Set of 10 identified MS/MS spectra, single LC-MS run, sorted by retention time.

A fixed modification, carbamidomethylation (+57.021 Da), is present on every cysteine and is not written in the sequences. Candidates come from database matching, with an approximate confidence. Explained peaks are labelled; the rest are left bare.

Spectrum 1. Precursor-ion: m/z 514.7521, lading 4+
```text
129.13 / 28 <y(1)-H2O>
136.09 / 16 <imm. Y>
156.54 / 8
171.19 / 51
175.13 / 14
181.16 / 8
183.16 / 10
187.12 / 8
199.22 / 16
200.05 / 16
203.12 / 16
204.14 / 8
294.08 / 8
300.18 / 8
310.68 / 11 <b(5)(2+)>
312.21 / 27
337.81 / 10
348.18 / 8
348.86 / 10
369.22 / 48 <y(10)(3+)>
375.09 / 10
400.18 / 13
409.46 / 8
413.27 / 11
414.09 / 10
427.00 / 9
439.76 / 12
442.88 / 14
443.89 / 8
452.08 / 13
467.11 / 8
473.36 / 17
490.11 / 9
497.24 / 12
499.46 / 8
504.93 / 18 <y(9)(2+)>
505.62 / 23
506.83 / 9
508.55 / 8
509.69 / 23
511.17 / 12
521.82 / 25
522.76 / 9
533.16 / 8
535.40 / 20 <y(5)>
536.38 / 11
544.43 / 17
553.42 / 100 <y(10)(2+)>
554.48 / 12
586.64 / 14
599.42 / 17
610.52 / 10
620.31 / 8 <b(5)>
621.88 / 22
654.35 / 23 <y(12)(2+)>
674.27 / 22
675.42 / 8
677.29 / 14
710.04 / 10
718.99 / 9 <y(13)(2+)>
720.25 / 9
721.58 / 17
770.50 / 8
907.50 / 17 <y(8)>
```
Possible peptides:
* LKNYTESDPTEDKPFGSK (confidence 0.90)
Mass error: -0.2 ppm; Share of listed intensity explained: 30%; Order taken from the database: L1-T5, S7-D8, E11-K13, P14-K18

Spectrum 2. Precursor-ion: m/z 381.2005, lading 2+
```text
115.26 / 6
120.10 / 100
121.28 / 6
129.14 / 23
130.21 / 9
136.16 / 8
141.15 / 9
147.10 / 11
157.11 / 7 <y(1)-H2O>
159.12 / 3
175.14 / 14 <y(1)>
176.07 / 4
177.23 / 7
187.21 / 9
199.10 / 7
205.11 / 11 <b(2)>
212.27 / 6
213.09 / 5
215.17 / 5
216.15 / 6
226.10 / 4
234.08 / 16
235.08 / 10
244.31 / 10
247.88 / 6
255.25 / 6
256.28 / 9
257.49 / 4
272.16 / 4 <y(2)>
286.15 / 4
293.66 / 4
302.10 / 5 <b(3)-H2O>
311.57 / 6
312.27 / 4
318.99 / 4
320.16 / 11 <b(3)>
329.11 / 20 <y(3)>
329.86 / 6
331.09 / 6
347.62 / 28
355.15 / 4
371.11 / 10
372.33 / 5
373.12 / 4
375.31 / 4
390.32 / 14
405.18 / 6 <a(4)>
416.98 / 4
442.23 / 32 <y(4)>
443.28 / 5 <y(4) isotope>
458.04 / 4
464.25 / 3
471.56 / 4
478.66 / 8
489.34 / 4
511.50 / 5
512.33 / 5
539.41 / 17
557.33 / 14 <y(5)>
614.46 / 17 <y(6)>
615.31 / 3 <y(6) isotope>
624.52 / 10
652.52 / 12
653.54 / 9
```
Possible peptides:
* FGDLGPR (confidence 0.99)
Mass error: -0.4 ppm; Share of listed intensity explained: 24%; Order taken from the database: none

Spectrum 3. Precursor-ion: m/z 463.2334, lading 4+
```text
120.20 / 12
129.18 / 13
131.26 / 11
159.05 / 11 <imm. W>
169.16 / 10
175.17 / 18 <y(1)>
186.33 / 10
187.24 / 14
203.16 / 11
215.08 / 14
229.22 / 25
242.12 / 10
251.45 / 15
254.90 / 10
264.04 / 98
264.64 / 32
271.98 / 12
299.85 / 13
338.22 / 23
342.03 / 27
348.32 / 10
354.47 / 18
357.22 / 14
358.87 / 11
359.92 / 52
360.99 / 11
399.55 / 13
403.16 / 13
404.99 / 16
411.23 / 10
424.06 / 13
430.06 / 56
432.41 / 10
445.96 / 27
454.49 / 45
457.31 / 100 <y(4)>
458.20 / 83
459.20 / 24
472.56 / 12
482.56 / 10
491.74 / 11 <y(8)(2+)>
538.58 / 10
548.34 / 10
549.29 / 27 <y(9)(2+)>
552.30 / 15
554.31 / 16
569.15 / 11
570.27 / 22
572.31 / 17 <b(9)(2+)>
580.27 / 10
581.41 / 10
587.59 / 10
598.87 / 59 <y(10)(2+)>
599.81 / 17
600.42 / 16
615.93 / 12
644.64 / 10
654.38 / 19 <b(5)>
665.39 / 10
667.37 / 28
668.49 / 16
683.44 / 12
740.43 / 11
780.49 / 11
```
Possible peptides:
* RDWPVVDCDHIPGKR (confidence 0.99)
Mass error: -0.5 ppm; Share of listed intensity explained: 20%; Order taken from the database: R1-V5, C8-D9, H10-I11, P12-K14

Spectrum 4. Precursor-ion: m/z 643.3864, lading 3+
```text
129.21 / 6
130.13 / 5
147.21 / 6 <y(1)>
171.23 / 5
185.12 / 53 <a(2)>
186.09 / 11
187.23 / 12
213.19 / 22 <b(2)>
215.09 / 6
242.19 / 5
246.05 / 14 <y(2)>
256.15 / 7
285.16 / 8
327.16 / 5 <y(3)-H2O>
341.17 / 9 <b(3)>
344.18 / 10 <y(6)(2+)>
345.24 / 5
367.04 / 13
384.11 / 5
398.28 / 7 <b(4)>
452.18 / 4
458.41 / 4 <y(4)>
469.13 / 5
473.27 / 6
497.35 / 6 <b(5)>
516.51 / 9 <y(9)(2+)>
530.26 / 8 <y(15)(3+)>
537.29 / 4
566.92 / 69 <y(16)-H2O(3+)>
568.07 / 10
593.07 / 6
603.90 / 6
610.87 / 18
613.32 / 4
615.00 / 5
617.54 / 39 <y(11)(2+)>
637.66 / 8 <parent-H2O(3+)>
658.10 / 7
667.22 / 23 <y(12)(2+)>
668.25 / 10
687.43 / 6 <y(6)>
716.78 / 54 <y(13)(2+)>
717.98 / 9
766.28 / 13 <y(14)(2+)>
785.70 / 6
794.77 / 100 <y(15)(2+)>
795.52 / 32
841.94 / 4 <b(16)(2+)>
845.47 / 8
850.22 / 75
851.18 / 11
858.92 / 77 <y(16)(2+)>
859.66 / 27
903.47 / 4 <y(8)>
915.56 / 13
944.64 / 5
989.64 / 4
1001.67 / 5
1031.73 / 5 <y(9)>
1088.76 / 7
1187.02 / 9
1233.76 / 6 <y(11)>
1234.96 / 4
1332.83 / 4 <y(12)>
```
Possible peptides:
* VLQGVVVSDKTDKTIVVK (confidence 0.99)
Mass error: +1.0 ppm; Share of listed intensity explained: 59%; Order taken from the database: V1-L2, S8-D9, T11-D12, K13-T14, I15-V16

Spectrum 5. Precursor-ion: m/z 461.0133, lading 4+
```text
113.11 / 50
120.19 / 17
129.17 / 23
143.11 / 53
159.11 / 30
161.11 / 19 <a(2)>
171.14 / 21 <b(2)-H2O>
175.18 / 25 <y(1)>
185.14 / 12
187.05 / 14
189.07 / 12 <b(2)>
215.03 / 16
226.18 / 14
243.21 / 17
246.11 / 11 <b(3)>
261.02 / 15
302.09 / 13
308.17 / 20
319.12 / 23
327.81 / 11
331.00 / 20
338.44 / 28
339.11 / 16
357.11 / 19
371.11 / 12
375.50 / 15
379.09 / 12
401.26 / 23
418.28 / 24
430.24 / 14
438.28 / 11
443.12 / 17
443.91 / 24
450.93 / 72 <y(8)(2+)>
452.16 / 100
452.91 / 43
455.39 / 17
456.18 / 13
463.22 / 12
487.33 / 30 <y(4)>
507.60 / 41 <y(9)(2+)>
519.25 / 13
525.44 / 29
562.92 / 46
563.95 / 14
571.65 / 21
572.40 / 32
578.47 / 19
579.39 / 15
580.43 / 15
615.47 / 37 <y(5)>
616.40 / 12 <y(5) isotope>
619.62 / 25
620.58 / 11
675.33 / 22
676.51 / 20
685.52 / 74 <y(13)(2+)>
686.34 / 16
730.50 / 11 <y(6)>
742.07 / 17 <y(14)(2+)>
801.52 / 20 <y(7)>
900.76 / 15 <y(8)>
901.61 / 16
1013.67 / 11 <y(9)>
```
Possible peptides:
* GMGLIGGIEIVADKPSKR (confidence 0.99)
Mass error: +0.0 ppm; Share of listed intensity explained: 29%; Order taken from the database: G1-M2, G6-E9, P15-K17

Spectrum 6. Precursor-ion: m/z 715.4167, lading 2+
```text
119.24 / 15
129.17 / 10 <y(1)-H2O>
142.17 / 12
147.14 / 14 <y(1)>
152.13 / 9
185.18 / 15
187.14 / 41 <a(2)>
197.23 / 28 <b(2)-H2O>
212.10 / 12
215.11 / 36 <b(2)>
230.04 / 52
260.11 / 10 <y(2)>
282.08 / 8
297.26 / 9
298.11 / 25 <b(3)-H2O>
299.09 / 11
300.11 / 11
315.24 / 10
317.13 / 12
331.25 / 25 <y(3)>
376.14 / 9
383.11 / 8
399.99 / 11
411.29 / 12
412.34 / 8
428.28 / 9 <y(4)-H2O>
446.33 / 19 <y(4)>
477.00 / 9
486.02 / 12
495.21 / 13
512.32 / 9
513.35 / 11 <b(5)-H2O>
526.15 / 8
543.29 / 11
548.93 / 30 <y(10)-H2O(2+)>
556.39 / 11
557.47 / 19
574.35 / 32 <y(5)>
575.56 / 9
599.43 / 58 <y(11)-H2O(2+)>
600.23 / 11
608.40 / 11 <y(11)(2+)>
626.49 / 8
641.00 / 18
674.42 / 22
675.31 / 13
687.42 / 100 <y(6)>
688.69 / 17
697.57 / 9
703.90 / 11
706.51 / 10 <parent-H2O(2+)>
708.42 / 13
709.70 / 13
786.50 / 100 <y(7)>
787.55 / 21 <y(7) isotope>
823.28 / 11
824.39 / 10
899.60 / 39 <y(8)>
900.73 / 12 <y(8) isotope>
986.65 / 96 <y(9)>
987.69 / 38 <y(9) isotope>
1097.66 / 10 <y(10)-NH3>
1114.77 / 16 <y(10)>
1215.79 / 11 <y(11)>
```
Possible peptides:
* LTTQSLVIQDALK (confidence 0.99)
Mass error: +0.0 ppm; Share of listed intensity explained: 63%; Order taken from the database: L1-T2

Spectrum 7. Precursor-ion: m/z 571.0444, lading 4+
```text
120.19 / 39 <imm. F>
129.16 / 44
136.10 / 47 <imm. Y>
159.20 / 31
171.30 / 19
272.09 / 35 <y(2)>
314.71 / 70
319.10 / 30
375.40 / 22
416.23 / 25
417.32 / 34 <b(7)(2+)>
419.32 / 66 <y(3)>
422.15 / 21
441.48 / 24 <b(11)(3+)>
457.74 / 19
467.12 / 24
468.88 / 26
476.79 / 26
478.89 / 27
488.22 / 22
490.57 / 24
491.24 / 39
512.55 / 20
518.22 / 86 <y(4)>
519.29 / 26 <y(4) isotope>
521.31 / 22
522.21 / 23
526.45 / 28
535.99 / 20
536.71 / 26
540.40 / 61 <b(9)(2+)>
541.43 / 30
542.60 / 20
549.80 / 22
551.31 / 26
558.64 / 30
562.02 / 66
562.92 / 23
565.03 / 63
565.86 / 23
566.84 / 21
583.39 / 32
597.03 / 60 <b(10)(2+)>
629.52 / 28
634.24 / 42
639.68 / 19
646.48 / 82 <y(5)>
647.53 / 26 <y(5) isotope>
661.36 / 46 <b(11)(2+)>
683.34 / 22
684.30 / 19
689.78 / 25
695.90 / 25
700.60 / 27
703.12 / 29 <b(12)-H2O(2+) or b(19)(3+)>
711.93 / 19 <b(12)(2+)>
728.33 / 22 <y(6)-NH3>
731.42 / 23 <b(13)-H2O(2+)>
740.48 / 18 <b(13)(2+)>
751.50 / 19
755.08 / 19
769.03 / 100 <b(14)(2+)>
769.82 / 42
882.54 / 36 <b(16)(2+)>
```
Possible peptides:
* FRGGYHDFVLETGGVQVFPR (confidence 0.99)
Mass error: +2.0 ppm; Share of listed intensity explained: 41%; Order taken from the database: F1-D7, F8-V9, P19-R20

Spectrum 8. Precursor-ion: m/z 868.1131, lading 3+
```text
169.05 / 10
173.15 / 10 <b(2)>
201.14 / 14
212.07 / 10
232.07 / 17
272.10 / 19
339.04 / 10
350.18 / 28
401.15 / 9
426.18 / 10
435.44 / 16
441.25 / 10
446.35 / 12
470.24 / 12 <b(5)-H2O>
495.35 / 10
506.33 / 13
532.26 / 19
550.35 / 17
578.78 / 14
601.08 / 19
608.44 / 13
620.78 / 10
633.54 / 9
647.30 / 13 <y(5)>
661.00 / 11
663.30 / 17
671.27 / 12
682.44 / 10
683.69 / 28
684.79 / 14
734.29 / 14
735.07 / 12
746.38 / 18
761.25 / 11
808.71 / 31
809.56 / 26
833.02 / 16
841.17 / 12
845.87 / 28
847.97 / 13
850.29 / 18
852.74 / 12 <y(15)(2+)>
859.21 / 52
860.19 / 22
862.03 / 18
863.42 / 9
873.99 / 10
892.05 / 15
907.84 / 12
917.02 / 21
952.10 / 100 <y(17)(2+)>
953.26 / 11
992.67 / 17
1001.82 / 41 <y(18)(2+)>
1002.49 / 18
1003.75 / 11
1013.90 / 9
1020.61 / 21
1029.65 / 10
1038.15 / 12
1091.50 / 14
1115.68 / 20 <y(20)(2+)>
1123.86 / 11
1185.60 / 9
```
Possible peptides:
* ATAEDLVAQDGTVIVKTNETIEER (confidence 0.90)
Mass error: +1.6 ppm; Share of listed intensity explained: 19%; Order taken from the database: A1-T2, A3-E4, D5-L6, A8-Q9, D10-E19, T20-R24

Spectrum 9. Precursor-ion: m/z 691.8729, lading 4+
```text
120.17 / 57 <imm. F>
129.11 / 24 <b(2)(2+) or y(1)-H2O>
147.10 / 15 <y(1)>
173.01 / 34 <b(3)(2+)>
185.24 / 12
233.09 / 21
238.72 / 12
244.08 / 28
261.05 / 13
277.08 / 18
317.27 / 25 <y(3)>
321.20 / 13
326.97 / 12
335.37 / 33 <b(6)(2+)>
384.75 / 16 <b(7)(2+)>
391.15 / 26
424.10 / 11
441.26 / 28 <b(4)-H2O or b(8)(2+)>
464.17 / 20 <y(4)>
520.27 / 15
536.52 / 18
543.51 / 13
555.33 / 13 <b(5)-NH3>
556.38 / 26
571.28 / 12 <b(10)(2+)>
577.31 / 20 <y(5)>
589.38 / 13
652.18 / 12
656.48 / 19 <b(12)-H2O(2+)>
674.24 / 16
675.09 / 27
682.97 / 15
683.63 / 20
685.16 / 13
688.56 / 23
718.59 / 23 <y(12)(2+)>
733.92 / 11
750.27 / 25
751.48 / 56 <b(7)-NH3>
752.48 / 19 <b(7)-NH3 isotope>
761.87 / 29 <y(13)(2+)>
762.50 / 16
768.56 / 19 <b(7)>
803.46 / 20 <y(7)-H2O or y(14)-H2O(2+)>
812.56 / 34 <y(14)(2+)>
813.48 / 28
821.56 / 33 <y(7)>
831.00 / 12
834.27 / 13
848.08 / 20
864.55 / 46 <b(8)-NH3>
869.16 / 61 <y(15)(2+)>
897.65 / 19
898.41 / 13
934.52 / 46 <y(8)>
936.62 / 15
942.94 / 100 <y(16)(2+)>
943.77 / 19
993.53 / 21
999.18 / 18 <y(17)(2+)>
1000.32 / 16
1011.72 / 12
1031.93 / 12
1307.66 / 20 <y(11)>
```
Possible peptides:
* QKSDLPVIFLTSKDEEIDELFGLK (confidence 0.99)
Mass error: +1.5 ppm; Share of listed intensity explained: 57%; Order taken from the database: Q1-S3, D4-P6, D14-E16, D18-E19, G22-L23

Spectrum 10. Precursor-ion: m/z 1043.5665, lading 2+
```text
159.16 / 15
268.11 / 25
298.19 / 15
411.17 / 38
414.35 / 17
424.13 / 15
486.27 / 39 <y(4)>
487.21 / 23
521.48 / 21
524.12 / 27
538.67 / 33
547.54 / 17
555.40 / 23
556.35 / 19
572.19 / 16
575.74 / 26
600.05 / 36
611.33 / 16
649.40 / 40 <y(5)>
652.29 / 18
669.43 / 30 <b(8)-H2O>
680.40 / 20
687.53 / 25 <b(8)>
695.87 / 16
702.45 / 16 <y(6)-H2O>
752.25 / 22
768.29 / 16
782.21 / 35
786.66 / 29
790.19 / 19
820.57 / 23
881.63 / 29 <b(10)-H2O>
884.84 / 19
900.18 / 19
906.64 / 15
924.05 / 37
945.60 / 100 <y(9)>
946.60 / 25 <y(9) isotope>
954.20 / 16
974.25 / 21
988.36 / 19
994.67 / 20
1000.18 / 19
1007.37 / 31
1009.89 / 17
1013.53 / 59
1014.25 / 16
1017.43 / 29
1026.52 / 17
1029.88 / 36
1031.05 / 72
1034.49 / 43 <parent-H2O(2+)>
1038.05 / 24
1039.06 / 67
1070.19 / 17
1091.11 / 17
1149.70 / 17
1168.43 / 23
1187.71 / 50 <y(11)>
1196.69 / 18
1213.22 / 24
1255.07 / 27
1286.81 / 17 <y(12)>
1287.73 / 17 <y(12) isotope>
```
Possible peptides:
* LGGGAMLSIVELPAGAYPELK (confidence 0.90)
Mass error: +0.2 ppm; Share of listed intensity explained: 25%; Order taken from the database: L1-S8, E11-L12, P13-A16, P18-K21

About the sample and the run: This one is from Methylorubrum extorquens PA1. Sample details: strain: PA1; material: bacterial cells; setting: in planta (Arabidopsis thaliana phyllosphere). Cleaved with trypsin. How were the spectra acquired? On Orbitrap Fusion, using HCD. Fragments were measured at unit resolution, so match them within 0.5 m/z.